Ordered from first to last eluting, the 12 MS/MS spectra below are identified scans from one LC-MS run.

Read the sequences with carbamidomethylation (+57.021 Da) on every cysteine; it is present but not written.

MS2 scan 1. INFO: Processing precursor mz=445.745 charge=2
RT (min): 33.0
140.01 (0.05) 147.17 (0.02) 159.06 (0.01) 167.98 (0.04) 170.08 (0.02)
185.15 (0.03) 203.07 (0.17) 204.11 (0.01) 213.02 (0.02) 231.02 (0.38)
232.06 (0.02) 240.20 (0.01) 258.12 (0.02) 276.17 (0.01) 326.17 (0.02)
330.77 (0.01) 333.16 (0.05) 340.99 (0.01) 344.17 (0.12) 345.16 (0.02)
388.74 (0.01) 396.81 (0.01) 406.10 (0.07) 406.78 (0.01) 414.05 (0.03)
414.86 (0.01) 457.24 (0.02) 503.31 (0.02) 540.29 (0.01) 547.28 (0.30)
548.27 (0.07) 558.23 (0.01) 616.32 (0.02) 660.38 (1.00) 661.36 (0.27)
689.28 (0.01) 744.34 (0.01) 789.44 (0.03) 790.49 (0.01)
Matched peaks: 660.38 y6+, 231.02 b2+, 547.28 y5+, 661.36 y6+ M+1, 203.07 a2+, 344.17 b3+, 548.27 y5+ M+1, 333.16 y3+, 789.44 y7+, 326.17 b3-H2O+, 790.49 y7+ M+1
Call: TELITGEK
Assignment confidence: 99%
Other possibilities: none close
Molecular formula: C38H67N9O15 | Intensity explained: 82% | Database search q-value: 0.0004 | Precursor neutral mass: 889.475 Da | Order taken from the database: I4-T5, G6-K8

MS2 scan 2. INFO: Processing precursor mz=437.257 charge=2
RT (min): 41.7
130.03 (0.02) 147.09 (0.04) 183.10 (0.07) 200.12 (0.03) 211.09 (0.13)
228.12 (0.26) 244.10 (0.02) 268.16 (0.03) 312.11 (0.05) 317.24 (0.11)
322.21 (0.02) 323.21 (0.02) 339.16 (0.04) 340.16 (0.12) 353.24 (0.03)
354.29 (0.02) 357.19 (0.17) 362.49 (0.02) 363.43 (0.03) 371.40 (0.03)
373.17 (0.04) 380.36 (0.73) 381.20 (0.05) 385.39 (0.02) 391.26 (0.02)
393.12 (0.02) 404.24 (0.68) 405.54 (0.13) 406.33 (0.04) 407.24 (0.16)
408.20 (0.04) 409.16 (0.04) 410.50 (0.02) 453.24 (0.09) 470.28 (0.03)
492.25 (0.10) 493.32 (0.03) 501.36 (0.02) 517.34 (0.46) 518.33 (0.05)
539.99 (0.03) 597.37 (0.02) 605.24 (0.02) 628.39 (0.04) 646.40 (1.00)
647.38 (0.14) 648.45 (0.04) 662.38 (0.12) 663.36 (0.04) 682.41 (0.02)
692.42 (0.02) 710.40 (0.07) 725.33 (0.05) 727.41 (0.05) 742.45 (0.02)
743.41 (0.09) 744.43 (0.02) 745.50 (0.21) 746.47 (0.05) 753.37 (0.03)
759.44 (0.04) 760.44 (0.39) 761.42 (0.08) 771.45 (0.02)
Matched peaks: 646.40 y6+, 404.24 y4+, 517.34 y5+, 760.44 y7+, 228.12 b2+, 357.19 b3+, 647.38 y6+ M+1, 211.09 b2-NH3+, 340.16 b3-NH3+, 317.24 y3+, 743.41 y7-NH3+, 453.24 b4-NH3+, 761.42 y7+ M+1, 710.40 b7-NH3+, 727.41 b7+, 518.33 y5+ M+1, 147.09 y1+, 339.16 b3-H2O+, 628.39 y6-H2O+, 470.28 b4+, 200.12 a2+, 597.37 b6-NH3+, 744.43 y7-NH3+ M+1, 742.45 y7-H2O+
Call: LNEISGIK
Assignment confidence: 98%
Other possibilities: none close
Molecular formula: C38H68N10O13 | Intensity explained: 62% | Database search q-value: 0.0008 | Precursor neutral mass: 872.499 Da | Order taken from the database: G6-I7

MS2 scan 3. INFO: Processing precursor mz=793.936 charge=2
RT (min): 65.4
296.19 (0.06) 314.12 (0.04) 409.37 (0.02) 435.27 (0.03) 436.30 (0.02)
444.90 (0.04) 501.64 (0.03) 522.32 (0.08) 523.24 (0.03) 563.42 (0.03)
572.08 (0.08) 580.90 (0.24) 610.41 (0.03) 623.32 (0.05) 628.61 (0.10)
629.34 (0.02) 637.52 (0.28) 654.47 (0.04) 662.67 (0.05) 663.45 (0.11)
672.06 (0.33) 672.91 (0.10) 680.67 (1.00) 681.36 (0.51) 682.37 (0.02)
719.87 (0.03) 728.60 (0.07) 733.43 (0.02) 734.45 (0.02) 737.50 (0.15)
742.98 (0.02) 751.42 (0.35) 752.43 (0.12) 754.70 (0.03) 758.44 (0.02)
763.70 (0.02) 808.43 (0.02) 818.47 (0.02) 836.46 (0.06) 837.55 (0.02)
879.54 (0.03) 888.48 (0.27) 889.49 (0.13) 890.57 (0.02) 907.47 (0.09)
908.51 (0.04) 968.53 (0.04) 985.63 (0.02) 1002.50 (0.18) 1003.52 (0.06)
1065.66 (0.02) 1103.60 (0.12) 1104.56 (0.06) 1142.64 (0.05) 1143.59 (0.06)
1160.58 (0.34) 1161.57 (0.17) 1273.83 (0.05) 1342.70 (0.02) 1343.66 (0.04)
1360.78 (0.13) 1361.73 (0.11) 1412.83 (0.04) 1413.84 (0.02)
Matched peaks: 680.67 y13++, 751.42 y7+, 1160.58 y11+, 672.06 y13-H2O++, 637.52 y12++, 888.48 y8+, 580.90 y11++, 1002.50 y9+, 1161.57 y11+ M+1, 737.50 y14++, 1360.78 y13+, 1103.60 y10+, 752.43 y7+ M+1, 1361.73 y13+ M+1, 663.45 y6-NH3+, 628.61 y12-H2O++, 907.47 b9+, 522.32 y4+, 836.46 b8+, 1143.59 y11-NH3+, 1003.52 y9+ M+1, 296.19 b3-H2O+, 1104.56 y10+ M+1, 623.32 y5+, 1142.64 y11-H2O+, 314.12 b3+, 444.90 y8++, 1412.83 b14+, 908.51 b9+ M+1, 1343.66 y13-NH3+, 435.27 y3+, 879.54 a9+, 523.24 y4+ M+1, 1342.70 y13-H2O+, 1413.84 b14+ M+1, 818.47 b8-H2O+, 733.43 y7-H2O+, 409.37 b4-H2O+, 808.43 a8+, 837.55 b8+ M+1, 1065.66 b11+
Call: IISIGTNHAGTSFLR
Assignment confidence: 99%
Other possibilities: none close
Molecular formula: C70H115N21O21 | Intensity explained: 78% | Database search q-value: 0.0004 | Precursor neutral mass: 1585.857 Da | Order taken from the database: F13-L14

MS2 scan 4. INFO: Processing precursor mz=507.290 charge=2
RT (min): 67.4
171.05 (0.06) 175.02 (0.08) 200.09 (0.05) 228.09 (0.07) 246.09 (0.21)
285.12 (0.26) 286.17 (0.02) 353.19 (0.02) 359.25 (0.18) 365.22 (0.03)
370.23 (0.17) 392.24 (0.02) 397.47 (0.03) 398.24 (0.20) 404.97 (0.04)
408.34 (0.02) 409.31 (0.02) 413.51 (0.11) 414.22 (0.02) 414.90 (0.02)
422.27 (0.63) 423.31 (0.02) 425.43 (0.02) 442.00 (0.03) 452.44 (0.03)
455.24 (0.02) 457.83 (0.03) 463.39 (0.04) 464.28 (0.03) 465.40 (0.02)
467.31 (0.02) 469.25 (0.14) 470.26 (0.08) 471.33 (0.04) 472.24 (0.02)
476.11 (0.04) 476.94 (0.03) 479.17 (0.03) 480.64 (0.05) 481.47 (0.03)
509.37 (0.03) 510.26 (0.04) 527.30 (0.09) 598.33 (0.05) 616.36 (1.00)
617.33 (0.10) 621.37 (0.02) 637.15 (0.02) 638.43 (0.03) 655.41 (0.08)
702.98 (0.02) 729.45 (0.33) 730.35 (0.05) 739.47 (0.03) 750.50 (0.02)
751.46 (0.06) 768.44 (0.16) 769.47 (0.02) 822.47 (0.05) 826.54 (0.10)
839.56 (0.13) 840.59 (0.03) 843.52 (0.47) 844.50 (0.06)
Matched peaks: 616.36 y5+, 422.27 y7++, 843.52 y7+, 729.45 y6+, 285.12 b3+, 246.09 y2+, 398.24 b4+, 359.25 y3+, 370.23 a4+, 768.44 b7+, 839.56 b8+, 617.33 y5+ M+1, 826.54 y7-NH3+, 527.30 b5+, 175.02 y1+, 655.41 b6+, 171.05 b2+, 751.46 b7-NH3+, 844.50 y7+ M+1, 730.35 y6+ M+1, 822.47 b8-NH3+, 598.33 y5-H2O+, 510.26 b5-NH3+, 638.43 b6-NH3+, 840.59 b8+ M+1, 365.22 y6++, 509.37 b5-H2O+, 750.50 b7-H2O+, 769.47 b7+ M+1
Call: GINLEQLAR
Assignment confidence: 99%
Other possibilities: none close
Molecular formula: C43H76N14O14 | Intensity explained: 79% | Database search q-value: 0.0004 | Precursor neutral mass: 1012.565 Da | Order taken from the database: G1-I2

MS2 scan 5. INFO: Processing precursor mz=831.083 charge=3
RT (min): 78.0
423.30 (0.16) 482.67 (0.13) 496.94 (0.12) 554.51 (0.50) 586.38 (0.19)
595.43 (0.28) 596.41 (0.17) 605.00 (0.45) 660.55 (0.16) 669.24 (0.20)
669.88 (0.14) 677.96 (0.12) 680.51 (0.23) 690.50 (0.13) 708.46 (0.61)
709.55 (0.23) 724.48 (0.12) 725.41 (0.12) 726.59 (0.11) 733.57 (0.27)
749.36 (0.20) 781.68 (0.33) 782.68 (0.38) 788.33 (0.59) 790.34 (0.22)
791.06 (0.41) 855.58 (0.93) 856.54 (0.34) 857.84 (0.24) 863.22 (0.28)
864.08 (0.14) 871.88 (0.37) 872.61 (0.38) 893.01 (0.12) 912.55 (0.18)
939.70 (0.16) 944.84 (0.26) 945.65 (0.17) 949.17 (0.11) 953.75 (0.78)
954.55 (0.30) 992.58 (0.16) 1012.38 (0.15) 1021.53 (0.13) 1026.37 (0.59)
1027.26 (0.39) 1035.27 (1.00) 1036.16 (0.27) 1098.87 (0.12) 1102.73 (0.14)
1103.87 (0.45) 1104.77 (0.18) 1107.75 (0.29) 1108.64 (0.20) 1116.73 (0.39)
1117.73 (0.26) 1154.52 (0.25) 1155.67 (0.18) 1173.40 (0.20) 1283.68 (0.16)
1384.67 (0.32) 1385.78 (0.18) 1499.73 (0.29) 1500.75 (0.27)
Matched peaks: 1035.27 b16++, 855.58 b7+, 953.75 b15++, 708.46 b6+, 1026.37 y7+ or b16-H2O++, 788.33 y18+++, 554.51 b9++, 1103.87 y17++, 605.00 b10++, 1116.73 b17++, 782.68 b18+++, 871.88 b14++, 856.54 b7+ M+1, 781.68 b13-H2O++, 1384.67 y10+, 1499.73 y11+, 1107.75 b17-H2O++ or b9+, 595.43 b5+, 863.22 b14-H2O++, 1500.75 y11+ M+1, 733.57 b12++, 1154.52 y8+, 680.51 a6+, 709.55 b6+ M+1, 790.34 b13++, 749.36 y5+, 1173.40 b18++, 586.38 y4+, 912.55 y6+, 1385.78 y10+ M+1, 1155.67 y8+ M+1, 992.58 b8+, 660.55 b11-H2O++, 423.30 y3+, 1283.68 y9+, 690.50 b6-H2O+ or b16+++, 496.94 b8++, 724.48 b12-H2O++, 949.17 y14++
Call: ERPVIIFHDTEQNYYYYIK
Assignment confidence: 99%
Other possibilities: none close
Molecular formula: C118H167N27O33 | Intensity explained: 72% | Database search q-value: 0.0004 | Precursor neutral mass: 2490.227 Da | Order taken from the database: P3-I5

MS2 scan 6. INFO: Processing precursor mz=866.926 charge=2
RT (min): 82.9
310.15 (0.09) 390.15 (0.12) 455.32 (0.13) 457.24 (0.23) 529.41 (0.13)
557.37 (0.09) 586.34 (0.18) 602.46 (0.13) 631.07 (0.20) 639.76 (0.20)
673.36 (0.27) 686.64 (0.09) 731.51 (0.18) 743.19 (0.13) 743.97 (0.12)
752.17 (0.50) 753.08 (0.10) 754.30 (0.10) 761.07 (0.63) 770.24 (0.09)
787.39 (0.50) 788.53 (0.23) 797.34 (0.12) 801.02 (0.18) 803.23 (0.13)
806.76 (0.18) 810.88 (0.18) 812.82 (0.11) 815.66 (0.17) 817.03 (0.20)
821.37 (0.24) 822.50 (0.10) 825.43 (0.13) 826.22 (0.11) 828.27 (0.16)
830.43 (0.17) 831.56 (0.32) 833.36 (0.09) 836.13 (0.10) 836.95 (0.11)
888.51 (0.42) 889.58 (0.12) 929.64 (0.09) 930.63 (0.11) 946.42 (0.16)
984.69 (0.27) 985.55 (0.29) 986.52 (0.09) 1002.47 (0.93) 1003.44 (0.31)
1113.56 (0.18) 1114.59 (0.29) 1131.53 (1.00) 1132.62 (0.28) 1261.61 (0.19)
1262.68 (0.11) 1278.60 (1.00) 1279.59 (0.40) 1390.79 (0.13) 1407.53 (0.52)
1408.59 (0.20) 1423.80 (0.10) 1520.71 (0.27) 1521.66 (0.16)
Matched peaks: 1278.60 y10+, 1131.53 y9+, 1002.47 y8+, 761.07 y12++, 1407.53 y11+, 787.39 y6+, 888.51 y7+, 1279.59 y10+ M+1, 1003.44 y8+ M+1, 1132.62 y9+ M+1, 1520.71 y12+, 673.36 y5+, 457.24 y3+, 788.53 y6+ M+1, 1408.59 y11+ M+1, 639.76 y10++, 1261.61 y10-NH3+, 586.34 y4+, 731.51 b6+, 946.42 b8+, 1521.66 y12+ M+1, 602.46 b5+, 455.32 b4+, 889.58 y7+ M+1, 1262.68 y10-NH3+ M+1, 1423.80 b12+, 310.15 y2+
Call: LVLEFENTNSEFYK
Assignment confidence: 99%
Other possibilities: none close
Molecular formula: C80H117N17O26 | Intensity explained: 60% | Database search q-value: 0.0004 | Precursor neutral mass: 1731.837 Da | Order taken from the database: L1-V2, Y13-K14

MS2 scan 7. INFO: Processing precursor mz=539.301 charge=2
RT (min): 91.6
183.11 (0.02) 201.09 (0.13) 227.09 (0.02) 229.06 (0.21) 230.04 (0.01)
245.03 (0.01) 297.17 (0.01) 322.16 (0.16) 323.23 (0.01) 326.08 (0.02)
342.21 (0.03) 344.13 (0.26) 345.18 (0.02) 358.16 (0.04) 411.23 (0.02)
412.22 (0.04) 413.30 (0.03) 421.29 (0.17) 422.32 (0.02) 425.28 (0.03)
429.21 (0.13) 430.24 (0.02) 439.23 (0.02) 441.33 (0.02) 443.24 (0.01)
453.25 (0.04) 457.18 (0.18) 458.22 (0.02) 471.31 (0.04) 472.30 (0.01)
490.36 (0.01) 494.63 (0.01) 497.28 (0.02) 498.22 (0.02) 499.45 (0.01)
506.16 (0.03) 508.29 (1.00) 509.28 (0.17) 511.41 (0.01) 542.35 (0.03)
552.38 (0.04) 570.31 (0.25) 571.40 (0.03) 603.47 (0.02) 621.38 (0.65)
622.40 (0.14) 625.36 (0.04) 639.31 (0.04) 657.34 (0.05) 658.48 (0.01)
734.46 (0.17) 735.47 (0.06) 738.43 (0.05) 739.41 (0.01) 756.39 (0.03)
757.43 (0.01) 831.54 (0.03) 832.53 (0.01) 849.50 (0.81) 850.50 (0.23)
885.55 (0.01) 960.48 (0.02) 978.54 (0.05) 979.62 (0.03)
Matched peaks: 508.29 y4+, 849.50 y7+, 621.38 y5+, 344.13 b3+, 570.31 b5+, 850.50 y7+ M+1, 229.06 b2+, 457.18 b4+, 734.46 y6+, 509.28 y4+ M+1, 421.29 y3+, 322.16 y2+, 622.40 y5+ M+1, 429.21 a4+, 201.09 a2+, 735.47 y6+ M+1, 978.54 y8+, 738.43 b7-H2O+, 657.34 b6+, 552.38 b5-H2O+, 639.31 b6-H2O+, 425.28 y7++, 571.40 b5+ M+1, 831.54 y7-H2O+, 979.62 y8+ M+1, 542.35 a5+, 756.39 b7+, 458.22 b4+ M+1, 422.32 y3+ M+1, 757.43 b7+ M+1, 739.41 b7-H2O+ M+1, 658.48 b6+ M+1
Call: VEDLLSVFR
Assignment confidence: 99%
Other possibilities: none close
Molecular formula: C49H80N12O15 | Intensity explained: 89% | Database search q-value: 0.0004 | Precursor neutral mass: 1076.587 Da | Order taken from the database: F8-R9

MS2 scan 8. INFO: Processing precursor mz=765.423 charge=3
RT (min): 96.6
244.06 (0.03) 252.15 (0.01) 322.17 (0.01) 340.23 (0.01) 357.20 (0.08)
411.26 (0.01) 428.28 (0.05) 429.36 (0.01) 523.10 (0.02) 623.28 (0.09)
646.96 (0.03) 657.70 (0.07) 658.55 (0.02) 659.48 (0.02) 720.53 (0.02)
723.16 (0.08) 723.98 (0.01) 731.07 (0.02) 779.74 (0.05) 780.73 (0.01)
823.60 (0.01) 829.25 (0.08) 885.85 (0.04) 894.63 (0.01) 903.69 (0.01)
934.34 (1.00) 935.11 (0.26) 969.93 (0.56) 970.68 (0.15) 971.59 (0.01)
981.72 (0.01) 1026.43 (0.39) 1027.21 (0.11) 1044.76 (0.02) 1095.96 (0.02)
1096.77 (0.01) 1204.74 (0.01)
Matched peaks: 934.34 y17++, 969.93 y18++, 1026.43 y19++, 623.28 y17+++, 357.20 b3+, 829.25 y15++, 723.16 y13++, 657.70 y12++, 428.28 b4+, 779.74 y14++, 885.85 y16++, 646.96 y18+++, 244.06 b2+, 1044.76 y9+, 429.36 b4+ M+1
Call: NEIAPIVLMPGDPLRAEFIAK
Assignment confidence: 90%
Other possibilities: none close
Molecular formula: C105H172N26O29S | Intensity explained: 77% | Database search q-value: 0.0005 | Precursor neutral mass: 2293.247 Da | Order taken from the database: N1-E2, P10-D12, P13-K21

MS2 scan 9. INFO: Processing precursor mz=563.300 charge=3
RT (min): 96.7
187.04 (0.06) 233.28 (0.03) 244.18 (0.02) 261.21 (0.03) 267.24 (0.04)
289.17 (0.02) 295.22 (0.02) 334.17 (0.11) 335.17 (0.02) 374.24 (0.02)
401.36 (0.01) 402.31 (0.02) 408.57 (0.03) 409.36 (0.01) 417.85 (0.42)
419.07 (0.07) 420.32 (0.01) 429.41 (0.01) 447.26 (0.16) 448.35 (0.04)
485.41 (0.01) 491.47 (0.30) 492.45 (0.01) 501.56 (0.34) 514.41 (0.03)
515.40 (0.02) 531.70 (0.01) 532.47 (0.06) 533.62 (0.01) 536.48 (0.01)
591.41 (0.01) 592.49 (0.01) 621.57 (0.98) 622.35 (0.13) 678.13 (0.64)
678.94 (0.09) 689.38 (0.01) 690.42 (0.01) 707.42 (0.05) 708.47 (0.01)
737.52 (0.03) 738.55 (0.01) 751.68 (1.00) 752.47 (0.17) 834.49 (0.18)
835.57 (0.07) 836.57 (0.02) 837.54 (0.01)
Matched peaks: 751.68 y13++, 621.57 y11++, 678.13 y12++, 417.85 y8++, 501.56 y13+++, 491.47 y9++, 834.49 y8+, 447.26 b4+, 334.17 b3+, 835.57 y8+ M+1, 187.04 b2+, 707.42 b6+, 448.35 b4+ M+1, 737.52 y7+, 244.18 y2+, 708.47 b6+ M+1, 738.55 y7+ M+1
Call: GEFLIFFPGDAHLPK
Assignment confidence: 99%
Other possibilities: none close
Molecular formula: C83H118N18O20 | Intensity explained: 82% | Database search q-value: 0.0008 | Precursor neutral mass: 1686.878 Da | Order taken from the database: G1-E2, I5-F6, G9-L13, P14-K15

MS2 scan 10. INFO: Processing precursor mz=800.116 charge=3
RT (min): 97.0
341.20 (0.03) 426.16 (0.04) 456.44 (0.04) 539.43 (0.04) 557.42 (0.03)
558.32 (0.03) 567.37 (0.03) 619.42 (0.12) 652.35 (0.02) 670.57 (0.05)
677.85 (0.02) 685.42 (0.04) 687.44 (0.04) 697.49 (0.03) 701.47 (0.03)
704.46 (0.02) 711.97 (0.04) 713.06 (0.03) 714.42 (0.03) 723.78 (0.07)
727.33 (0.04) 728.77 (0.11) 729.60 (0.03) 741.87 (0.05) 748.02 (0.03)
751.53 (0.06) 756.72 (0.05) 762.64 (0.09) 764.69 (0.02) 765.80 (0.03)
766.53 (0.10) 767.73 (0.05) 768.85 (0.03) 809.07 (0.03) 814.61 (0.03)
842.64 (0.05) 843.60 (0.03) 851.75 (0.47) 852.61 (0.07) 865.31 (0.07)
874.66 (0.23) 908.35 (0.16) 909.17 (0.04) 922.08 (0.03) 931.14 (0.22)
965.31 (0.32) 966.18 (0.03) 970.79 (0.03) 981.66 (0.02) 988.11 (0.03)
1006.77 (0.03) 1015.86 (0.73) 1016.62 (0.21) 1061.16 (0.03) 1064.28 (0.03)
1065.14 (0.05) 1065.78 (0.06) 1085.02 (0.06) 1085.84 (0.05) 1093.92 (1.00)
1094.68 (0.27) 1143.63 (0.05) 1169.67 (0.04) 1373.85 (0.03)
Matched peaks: 1093.92 y20++, 1015.86 y18++, 851.75 y15++, 965.31 y17++, 908.35 y16++, 728.77 y13++, 762.64 y21+++, 842.64 y8+, 670.57 y6+, 1065.14 y19++, 539.43 y5-H2O+, 456.44 y4+, 843.60 y8+ M+1, 557.42 y5+, 970.79 y9+, 697.49 b7+, 567.37 b6-NH3+
Call: IVGVTNLMDENEIKTALTPVLK
Assignment confidence: 99%
Other possibilities: none close
Molecular formula: C106H184N26O34S | Intensity explained: 55% | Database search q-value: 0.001 | Precursor neutral mass: 2397.326 Da | Order taken from the database: M8-D9, E10-I13, T15-A16, P19-K22

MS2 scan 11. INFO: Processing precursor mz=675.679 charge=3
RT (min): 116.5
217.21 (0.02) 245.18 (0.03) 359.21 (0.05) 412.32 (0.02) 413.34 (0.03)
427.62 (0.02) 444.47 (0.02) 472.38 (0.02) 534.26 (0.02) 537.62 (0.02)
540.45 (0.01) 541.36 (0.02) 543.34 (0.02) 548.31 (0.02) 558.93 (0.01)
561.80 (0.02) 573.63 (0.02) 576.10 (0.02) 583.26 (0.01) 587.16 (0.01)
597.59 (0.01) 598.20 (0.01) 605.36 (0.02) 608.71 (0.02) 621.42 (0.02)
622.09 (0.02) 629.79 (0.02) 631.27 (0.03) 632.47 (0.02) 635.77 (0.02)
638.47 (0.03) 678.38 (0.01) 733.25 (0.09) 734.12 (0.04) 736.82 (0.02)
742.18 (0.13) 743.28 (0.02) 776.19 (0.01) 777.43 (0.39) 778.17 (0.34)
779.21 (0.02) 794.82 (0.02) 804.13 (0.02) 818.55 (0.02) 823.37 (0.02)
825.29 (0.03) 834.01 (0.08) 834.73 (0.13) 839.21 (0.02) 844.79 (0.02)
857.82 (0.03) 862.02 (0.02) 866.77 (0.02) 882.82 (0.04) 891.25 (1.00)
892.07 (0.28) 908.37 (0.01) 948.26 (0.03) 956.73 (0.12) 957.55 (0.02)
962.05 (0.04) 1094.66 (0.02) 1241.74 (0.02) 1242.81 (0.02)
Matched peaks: 891.25 y14++, 777.43 y12++, 742.18 y11++, 956.73 y15++, 733.25 y11-H2O++ or y11-NH3++, 834.01 y13++, 359.21 b3+, 245.18 b2+, 621.42 y9++, 543.34 b5+, 217.21 a2+, 412.32 y3+
Call: LMNLAQIFNYYLEHQK
Assignment confidence: 99%
Other possibilities: none close
Molecular formula: C94H141N23O25S | Intensity explained: 53% | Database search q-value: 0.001 | Precursor neutral mass: 2024.015 Da | Order taken from the database: Q6-I7, F8-E13, H14-K16

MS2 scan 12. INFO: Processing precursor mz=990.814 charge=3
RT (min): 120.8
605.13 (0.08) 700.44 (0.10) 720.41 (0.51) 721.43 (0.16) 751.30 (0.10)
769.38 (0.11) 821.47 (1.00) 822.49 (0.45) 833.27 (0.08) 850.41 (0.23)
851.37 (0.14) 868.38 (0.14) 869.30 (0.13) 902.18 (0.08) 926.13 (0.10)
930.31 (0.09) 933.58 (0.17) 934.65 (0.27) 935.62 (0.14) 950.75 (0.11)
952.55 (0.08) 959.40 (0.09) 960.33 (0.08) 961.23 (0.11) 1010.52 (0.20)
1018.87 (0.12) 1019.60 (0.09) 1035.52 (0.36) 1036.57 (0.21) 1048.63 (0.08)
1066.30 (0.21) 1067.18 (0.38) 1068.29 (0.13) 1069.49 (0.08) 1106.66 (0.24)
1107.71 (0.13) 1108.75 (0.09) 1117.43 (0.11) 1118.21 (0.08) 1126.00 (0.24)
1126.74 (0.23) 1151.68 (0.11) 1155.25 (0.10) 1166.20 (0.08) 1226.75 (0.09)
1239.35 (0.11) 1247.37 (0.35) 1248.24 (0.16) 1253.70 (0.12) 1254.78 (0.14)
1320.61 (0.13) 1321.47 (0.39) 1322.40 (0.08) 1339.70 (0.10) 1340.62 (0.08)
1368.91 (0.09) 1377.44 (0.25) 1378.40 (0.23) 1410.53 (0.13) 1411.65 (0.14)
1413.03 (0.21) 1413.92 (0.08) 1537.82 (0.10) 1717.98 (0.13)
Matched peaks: 821.47 y7+, 720.41 y6+, 822.49 y7+ M+1, 1035.52 y9+, 1247.37 b22++, 934.65 y8+, 1377.44 b24++, 1126.00 b20++, 1106.66 y10+, 850.41 b7-H2O+ or b15-H2O++, 1036.57 y9+ M+1, 721.43 y6+ M+1, 1411.65 b12+ M+1, 935.62 y8+ M+1, 868.38 b7+, 1410.53 b12+, 1320.61 b23++, 1107.71 y10+ M+1, 1018.87 b18++, 1253.70 y11+, 769.38 b6+, 1339.70 b11+, 751.30 b6-H2O+, 959.40 b17-H2O++, 1166.20 y21-H2O++, 1340.62 b11+ M+1
Call: YTNNEFVDNELAGSYFATLTNQFLAK
Assignment confidence: 90%
Other possibilities: none close
Molecular formula: C135H196N32O44 | Intensity explained: 54% | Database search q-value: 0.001 | Precursor neutral mass: 2969.420 Da | Order taken from the database: Y1-F6, D8-L11, G13-Y15, N21-Q22, A25-K26

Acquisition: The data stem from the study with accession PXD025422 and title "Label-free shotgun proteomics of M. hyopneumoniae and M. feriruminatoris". The study's record names Mesomycoplasma hyopneumoniae 232 and Mycoplasma feriruminatoris. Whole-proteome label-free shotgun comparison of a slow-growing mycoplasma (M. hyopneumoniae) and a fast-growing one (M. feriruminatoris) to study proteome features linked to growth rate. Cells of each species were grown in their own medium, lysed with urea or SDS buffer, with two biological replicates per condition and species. The protease here was trypsin. MS/MS on LTQ Orbitrap Velos, fragmentation by CID. Fragment masses are of low resolution, good to about 0.5 m/z.